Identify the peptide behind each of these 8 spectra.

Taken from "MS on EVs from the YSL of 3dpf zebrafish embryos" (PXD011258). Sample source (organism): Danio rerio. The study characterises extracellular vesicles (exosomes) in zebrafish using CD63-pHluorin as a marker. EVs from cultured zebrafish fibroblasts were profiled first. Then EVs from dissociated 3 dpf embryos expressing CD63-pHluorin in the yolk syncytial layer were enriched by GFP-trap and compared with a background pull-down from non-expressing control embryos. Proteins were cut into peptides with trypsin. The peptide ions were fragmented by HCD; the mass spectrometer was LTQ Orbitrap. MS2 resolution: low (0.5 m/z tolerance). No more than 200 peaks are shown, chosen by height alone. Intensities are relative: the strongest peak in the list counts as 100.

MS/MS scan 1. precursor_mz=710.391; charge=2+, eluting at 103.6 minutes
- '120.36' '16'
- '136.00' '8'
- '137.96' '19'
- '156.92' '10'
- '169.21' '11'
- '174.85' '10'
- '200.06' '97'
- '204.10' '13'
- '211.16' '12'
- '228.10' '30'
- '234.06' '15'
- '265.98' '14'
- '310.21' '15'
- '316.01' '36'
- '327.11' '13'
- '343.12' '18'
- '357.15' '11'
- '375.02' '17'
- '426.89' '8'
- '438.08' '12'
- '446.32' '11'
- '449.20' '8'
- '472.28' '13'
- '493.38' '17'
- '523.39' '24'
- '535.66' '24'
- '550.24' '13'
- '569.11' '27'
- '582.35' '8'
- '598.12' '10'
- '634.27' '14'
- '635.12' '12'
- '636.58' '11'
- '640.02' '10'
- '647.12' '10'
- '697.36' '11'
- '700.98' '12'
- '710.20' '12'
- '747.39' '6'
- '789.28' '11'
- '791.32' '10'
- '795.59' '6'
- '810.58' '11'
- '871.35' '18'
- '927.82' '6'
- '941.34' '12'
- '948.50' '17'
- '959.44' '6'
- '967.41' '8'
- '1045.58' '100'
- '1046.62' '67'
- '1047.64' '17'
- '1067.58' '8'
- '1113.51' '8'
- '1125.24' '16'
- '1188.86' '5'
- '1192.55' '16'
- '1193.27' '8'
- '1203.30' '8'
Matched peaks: 174.85: y1 | 634.27: y6 | 747.39: y7 | 948.50: y9 | 1045.58: y10 | 523.39: y10^2 | 1192.55: y11 | 228.10: b2 | 472.28: b4 | 446.32: y4-H2O | 211.16: b2-NH3 | 357.15: b3-H2O | 200.06: a2 | 1046.62: y10 M+1
Peptide call: NLFPSNLVAAAFR
Posterior probability: 99%
Formula: C66H102N18O17
Species: Danio rerio
Order taken from the database: N1-L2, S5-N6, V8-F12

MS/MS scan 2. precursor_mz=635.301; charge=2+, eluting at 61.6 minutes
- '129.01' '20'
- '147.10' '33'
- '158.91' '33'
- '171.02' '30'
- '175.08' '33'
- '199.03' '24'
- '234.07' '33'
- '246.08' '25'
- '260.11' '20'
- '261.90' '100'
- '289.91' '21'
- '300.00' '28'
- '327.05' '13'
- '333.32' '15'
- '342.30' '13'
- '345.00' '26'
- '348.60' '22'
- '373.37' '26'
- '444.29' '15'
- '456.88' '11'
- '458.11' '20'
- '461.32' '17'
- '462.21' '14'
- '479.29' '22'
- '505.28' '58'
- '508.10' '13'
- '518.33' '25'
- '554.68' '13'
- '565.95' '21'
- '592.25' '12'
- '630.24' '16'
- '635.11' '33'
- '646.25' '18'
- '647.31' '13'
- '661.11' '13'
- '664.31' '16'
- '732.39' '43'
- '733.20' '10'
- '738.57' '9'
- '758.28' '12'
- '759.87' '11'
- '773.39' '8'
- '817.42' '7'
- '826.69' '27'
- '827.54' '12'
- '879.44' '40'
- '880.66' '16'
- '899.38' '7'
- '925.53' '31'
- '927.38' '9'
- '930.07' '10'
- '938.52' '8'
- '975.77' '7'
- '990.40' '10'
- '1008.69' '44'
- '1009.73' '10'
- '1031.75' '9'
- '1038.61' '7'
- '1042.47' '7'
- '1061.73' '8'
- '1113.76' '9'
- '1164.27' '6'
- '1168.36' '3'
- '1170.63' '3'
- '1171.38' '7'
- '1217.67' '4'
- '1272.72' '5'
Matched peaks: 147.10: y1 | 246.08: y2 | 345.00: y3 | 505.28: y4 | 732.39: y7 | 879.44: y8 | 1008.69: y9 | 1168.36: y10 | 261.90: b2 | 925.53: b8 | 129.01: y1-H2O | 990.40: y9-H2O | 234.07: a2 | 733.20: y7 M+1 | 1009.73: y9 M+1
Peptide call: TC[Carbamidomethyl]EFGAVC[Carbamidomethyl]VVK
Posterior probability: 99%
Formula: C54H88N14O17S2
Species: Danio rerio
Order taken from the database: G5-V7

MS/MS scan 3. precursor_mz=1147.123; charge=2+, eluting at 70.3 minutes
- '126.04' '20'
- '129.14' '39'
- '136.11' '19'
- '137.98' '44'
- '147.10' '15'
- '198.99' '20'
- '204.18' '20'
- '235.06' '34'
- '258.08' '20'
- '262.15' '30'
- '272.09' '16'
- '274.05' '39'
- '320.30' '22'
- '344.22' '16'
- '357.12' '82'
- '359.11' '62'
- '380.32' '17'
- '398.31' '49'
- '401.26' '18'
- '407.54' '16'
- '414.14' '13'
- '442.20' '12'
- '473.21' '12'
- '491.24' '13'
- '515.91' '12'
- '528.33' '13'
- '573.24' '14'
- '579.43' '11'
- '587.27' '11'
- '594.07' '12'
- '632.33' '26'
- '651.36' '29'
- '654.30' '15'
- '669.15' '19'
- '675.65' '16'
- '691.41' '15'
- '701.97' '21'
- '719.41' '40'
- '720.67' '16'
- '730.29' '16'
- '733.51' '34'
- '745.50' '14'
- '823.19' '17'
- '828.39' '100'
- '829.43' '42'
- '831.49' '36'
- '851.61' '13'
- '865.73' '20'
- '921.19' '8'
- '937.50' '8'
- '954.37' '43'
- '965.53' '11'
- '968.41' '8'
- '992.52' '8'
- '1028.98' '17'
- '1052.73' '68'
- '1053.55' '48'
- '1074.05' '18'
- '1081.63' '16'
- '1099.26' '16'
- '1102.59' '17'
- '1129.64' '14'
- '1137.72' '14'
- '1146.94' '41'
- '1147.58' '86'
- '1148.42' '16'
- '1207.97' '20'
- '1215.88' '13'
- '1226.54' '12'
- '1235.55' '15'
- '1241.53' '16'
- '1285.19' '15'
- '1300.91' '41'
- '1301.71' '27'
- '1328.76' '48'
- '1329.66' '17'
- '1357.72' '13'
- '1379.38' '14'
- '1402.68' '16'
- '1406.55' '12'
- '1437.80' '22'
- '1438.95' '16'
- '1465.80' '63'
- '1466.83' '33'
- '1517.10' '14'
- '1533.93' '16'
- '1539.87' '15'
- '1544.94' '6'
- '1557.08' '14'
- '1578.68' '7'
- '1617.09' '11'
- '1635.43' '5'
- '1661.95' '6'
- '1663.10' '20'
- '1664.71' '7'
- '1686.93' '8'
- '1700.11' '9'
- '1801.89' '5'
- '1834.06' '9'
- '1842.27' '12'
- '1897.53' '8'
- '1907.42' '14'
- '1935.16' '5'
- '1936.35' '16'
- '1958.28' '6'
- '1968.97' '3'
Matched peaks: 147.10: y1 | 262.15: y2 | 359.11: y3 | 632.33: y5 | 828.39: y7 | 965.53: y8 | 1241.53: y10 | 398.31: b3 | 937.50: b8 | 1052.73: b9 | 1328.76: b11 | 1465.80: b12 | 733.51: b12^2 | 1661.95: b14 | 831.49: b14^2 | 1935.16: b16 | 1074.05: b18^2 | 129.14: y1-H2O | 380.32: b3-H2O | 719.41: b6-H2O | 1544.94: b13-H2O | 1437.80: a12 | 136.11: imm(Y) | 829.43: y7 M+1 | 1053.55: b9 M+1 | 1329.66: b11 M+1 | 1466.83: b12 M+1
Peptide call: LKRPIELSDYIHPVC[Carbamidomethyl]LPDK
Posterior probability: 99%
Formula: C104H169N27O29S
Species: Bos taurus
Order taken from the database: L1-R3, P4-S8, Y10-I11, P13-V14, C15-L16

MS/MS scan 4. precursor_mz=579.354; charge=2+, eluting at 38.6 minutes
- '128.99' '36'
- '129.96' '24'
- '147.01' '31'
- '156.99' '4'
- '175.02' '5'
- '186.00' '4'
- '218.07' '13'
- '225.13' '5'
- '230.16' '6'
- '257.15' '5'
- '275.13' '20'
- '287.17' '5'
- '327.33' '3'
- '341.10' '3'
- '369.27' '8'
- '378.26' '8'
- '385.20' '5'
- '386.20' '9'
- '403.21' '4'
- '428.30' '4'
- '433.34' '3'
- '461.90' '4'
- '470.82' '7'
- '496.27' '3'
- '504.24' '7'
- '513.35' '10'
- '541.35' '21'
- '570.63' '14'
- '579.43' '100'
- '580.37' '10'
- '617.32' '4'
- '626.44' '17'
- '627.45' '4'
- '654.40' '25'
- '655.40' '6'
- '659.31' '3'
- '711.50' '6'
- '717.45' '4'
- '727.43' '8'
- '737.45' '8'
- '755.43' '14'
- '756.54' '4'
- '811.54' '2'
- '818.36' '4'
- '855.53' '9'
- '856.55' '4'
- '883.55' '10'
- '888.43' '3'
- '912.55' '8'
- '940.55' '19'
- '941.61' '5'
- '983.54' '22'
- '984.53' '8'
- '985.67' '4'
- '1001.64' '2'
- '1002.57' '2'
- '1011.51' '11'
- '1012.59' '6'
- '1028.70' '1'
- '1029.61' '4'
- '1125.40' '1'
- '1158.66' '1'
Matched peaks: 147.01: y1 | 218.07: y2 | 275.13: y3 | 403.21: y4 | 504.24: y5 | 617.32: y6 | 888.43: y9 | 1001.64: y10 | 428.30: b4 | 541.35: b5 | 654.40: b6 | 755.43: b7 | 378.26: b7^2 | 883.55: b8 | 940.55: b9 | 470.82: b9^2 | 1011.51: b10 | 257.15: y3-H2O | 385.20: y4-H2O | 386.20: y4-NH3 | 737.45: b7-H2O | 513.35: a5 | 727.43: a7 | 855.53: a8 | 912.55: a9 | 128.99: a1 or y1-H2O | 983.54: y10-H2O or a10 | 570.63: precursor-H2O^2 | 655.40: b6 M+1 | 756.54: b7 M+1 | 941.61: b9 M+1 | 1012.59: b10 M+1
Peptide call: RITGIITQGAK
Posterior probability: 99%
Formula: C50H92N16O15
Species: Danio rerio
Order taken from the database: T3-G4

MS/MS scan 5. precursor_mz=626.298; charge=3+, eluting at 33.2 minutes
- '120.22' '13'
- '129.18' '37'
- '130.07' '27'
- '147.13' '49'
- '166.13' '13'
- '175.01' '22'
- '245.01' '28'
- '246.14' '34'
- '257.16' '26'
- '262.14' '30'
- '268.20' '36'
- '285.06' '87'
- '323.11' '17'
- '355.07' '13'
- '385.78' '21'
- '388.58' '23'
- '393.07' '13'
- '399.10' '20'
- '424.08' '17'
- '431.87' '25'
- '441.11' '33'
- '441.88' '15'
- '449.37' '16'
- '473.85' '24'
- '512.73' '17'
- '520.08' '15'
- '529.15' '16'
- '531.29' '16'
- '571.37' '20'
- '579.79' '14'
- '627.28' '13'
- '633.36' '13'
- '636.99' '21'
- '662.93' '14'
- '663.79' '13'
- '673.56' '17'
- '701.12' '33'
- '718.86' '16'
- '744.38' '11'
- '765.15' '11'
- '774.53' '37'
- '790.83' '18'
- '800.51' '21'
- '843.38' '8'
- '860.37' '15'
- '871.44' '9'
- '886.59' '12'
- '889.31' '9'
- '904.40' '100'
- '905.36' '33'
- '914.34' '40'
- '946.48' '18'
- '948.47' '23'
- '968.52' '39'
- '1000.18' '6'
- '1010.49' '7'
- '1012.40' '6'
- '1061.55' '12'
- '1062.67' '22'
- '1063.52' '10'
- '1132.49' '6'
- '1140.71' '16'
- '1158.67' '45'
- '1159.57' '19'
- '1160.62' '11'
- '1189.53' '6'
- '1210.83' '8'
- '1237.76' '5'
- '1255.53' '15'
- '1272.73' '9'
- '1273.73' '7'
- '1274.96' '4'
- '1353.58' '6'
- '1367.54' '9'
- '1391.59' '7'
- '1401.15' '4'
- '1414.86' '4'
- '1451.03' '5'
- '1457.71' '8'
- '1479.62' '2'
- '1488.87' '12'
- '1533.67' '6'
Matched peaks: 147.13: y1 | 246.14: y2 | 774.53: y7 | 889.31: y8 | 946.48: y9 | 473.85: y9^2 | 1061.55: y10 | 531.29: y10^2 | 1158.67: y11 | 579.79: y11^2 | 1272.73: y12 | 636.99: y12^2 | 701.12: y13^2 | 744.38: y14^2 | 262.14: b2 | 129.18: y1-H2O | 245.01: b2-NH3 | 1159.57: y11 M+1 | 1273.73: y12 M+1
Peptide call: FNQSQNPDGDGSRVEVK
Posterior probability: 99%
Formula: C77H121N25O30
Species: Danio rerio
Order taken from the database: F1-N2, G11-E15

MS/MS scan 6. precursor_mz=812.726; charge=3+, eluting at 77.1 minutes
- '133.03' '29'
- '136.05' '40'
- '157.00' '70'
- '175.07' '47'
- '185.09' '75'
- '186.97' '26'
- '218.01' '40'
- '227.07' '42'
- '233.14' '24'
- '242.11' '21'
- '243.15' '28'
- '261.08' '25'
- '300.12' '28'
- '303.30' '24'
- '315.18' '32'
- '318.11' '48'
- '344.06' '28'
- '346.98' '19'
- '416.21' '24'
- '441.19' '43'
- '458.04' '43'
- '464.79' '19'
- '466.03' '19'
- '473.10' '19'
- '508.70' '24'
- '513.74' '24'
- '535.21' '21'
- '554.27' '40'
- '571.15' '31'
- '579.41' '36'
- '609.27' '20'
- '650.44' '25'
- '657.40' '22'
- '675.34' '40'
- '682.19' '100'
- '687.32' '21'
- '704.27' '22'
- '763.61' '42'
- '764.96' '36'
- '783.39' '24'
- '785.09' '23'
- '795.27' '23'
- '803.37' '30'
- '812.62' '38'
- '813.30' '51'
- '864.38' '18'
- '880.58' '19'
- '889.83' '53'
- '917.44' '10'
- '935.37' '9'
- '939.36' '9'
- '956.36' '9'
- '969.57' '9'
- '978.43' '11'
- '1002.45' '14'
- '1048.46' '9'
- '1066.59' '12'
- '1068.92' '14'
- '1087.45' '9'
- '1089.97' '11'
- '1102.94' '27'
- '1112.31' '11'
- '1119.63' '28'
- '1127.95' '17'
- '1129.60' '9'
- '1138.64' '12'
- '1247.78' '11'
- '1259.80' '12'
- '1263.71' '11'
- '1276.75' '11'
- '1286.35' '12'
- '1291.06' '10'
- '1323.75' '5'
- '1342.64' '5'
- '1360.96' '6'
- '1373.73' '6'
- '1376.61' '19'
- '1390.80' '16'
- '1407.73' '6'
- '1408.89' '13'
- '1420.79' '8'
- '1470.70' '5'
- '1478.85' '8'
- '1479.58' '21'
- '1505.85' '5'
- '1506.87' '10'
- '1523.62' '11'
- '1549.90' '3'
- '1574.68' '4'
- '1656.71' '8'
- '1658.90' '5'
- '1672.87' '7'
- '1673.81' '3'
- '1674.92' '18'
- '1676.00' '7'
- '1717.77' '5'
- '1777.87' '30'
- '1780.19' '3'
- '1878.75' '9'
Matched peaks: 175.07: y1 | 303.30: y2 | 416.21: y3 | 579.41: y4 | 763.61: y6 | 1119.63: y9 | 1247.78: y10 | 1407.73: y11 | 704.27: y11^2 | 1478.85: y12 | 783.39: y13^2 | 1777.87: y15 | 889.83: y15^2 | 969.57: y16^2 | 185.09: b2 | 880.58: y15-H2O^2 | 1656.71: b15-NH3 | 157.00: a2 or y1-H2O | 650.44: y5 or b12-H2O^2 | 136.05: imm(Y)
Peptide call: AIADQC[Carbamidomethyl]PDSAC[Carbamidomethyl]KQDLLAYLQR
Posterior probability: 99%
Formula: C102H166N30O35S2
Species: Danio rerio
Order taken from the database: A1-I2, A3-Q5, P7-D8, Q13-L15, L16-A17

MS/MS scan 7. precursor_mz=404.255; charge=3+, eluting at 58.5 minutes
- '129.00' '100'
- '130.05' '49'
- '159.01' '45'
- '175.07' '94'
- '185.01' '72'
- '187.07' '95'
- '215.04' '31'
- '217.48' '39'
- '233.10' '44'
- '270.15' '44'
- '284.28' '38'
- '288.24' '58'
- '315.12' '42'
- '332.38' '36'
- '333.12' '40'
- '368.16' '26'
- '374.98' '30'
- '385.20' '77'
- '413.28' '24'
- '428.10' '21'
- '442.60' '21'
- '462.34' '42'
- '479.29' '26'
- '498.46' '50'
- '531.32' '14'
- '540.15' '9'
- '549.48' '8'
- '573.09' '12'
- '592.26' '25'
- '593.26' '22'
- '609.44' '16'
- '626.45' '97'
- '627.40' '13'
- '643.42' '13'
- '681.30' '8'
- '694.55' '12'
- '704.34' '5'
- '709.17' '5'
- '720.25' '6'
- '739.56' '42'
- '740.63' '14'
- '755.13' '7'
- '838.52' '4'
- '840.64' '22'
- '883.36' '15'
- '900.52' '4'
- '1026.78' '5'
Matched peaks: 175.07: y1 | 288.24: y2 | 385.20: y3 | 498.46: y4 | 626.45: y5 | 739.56: y6 | 840.64: y7 | 1026.78: y9 | 549.48: y10^2 | 185.01: b2 | 462.34: b9^2 | 270.15: y2-H2O | 368.16: y3-NH3 | 609.44: y5-NH3 | 284.28: b6-H2O^2 | 627.40: y5 M+1 | 740.63: y6 M+1
Peptide call: IAGETLKIPLR
Posterior probability: 99%
Formula: C55H99N15O15
Species: Danio rerio
Order taken from the database: G3-E4

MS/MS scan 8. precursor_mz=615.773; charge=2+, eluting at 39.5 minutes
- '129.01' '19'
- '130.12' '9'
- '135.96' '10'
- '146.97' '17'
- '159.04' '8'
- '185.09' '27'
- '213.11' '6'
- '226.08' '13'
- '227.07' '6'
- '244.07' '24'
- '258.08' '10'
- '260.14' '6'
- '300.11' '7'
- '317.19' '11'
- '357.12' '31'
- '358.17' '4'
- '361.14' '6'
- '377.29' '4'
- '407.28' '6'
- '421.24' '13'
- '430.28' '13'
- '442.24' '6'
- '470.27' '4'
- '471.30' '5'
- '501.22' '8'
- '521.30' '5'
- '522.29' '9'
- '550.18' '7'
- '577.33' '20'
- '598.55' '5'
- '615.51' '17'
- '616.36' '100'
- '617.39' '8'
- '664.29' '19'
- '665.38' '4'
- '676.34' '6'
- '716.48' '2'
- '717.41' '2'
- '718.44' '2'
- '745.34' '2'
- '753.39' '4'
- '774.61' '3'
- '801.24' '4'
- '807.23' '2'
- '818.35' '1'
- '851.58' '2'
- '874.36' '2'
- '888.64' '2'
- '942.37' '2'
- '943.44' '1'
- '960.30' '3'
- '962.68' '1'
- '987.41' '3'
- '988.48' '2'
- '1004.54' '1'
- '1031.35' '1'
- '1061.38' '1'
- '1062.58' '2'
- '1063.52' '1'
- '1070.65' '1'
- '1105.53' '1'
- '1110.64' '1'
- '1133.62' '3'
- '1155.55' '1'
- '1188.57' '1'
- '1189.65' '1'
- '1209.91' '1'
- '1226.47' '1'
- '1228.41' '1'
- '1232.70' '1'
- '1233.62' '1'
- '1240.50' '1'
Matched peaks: 146.97: y1 | 407.28: y3 | 664.29: y5 | 801.24: y6 | 430.28: b3 | 129.01: y1-H2O | 807.23: b6-NH3 | 226.08: b2-H2O or y2-H2O | 244.07: b2 or y2 | 135.96: imm(Y) | 159.04: imm(W) | 665.38: y5 M+1
Peptide call: QDWHPC[Carbamidomethyl]YPK
Posterior probability: 98%
Formula: C56H75N15O15S
Species: Danio rerio
Order taken from the database: Q1-W3, P5-C6, Y7-P8